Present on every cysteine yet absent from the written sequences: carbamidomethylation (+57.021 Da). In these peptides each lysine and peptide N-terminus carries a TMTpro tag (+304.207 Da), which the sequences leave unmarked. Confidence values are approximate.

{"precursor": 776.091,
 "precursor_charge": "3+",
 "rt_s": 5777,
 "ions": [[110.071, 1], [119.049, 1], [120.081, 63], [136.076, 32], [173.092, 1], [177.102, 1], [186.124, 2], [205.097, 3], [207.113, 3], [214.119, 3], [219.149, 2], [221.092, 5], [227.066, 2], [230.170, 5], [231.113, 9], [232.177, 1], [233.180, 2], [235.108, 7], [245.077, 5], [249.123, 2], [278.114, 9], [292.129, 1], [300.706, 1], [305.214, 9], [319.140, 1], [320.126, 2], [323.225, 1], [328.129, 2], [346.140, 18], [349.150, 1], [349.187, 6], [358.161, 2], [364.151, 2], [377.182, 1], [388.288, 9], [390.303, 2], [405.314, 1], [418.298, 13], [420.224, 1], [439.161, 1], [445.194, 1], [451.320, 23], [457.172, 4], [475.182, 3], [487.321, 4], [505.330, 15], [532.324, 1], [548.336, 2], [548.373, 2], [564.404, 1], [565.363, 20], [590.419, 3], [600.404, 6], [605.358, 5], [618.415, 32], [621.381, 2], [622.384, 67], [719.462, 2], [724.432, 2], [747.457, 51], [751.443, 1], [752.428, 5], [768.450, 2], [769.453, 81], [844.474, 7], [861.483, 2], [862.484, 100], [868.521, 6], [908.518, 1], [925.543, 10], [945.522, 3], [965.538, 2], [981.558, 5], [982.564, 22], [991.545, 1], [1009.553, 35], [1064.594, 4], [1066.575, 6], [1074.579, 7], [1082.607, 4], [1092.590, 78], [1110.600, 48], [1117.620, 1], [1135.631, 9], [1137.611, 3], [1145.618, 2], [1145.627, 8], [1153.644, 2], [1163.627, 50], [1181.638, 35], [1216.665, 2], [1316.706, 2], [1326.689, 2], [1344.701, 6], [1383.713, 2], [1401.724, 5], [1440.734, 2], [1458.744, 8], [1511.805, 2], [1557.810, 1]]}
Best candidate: LSIEDFTAYGGVFGNK
ID confidence: 99%
Molecular formula: C95[13C]14H166N20[15N]4O31
Monoisotopic mass: 2325.2502 Da
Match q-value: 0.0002
Protein match: V-type proton ATPase subunit S1 (Atp6ap1, O54715)
Taxon: Rattus norvegicus
Precursor neutral mass: 2325.251 Da
Fragment matches: imm(F) at 120.081 | imm(Y) at 136.076 | int. TA at 173.092 | int. FG-CO at 177.102 | int. FG at 205.097 | int. AY-CO at 207.113 | int. GGV at 214.119 | int. YG at 221.092 | int. ED-H2O at 227.066 | int. FT-H2O at 231.113 | int. AY at 235.108 | int. ED at 245.077 | int. FT at 249.123 | int. YGG at 278.114 | int. AYG at 292.129 | whole tag at 305.214 | int. FGN at 319.140 | int. DFT-H2O at 346.140 | int. AYGG at 349.150 | int. IED at 358.161 | int. DFT at 364.151 | int. YGGV at 377.182 | a1 at 390.303 | b1 at 418.298 | int. SIED at 445.194 | y1 at 451.320 | b2-H2O at 487.321 | b2 at 505.330 | y2-NH3 at 548.336 | y2 at 565.363 | a3 at 590.419 | b3-H2O at 600.404 | y3-NH3 at 605.358 | b3 at 618.415 | y3 at 622.384 | a4 at 719.462 | b4 at 747.457 | y4-H2O at 751.443 | y4-NH3 at 752.428 | y4 at 769.453 | b5-H2O at 844.474 | b5 at 862.484 | y5 at 868.521 | y6-NH3 at 908.518 | y6 at 925.543 | y7-NH3 at 965.538 | a6 at 981.558 | y7 at 982.564 | b6-H2O at 991.545 | b6 at 1009.553 | a7 at 1082.607 | b7-H2O at 1092.590 | b7 at 1110.600 | y8 at 1145.627 | a8 at 1153.644 | b8-H2O at 1163.627 | b8 at 1181.638 | y9 at 1216.665 | a9 at 1316.706 | b9-H2O at 1326.689 | b9 at 1344.701 | b10-H2O at 1383.713 | b10 at 1401.724 | b11-H2O at 1440.734 | b11 at 1458.744 | b12 at 1557.810

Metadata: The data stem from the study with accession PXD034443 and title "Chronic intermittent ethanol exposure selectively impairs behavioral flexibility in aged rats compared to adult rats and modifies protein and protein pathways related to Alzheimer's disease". Sample organism: Rattus norvegicus. Recorded for this sample: material: hippocampus; time: young adult (8 weeks old at start); tmt mix: ethanol gavage and water gavage rats; fraction: 13. Proteins were digested with trypsin. Data acquired on Q Exactive HF.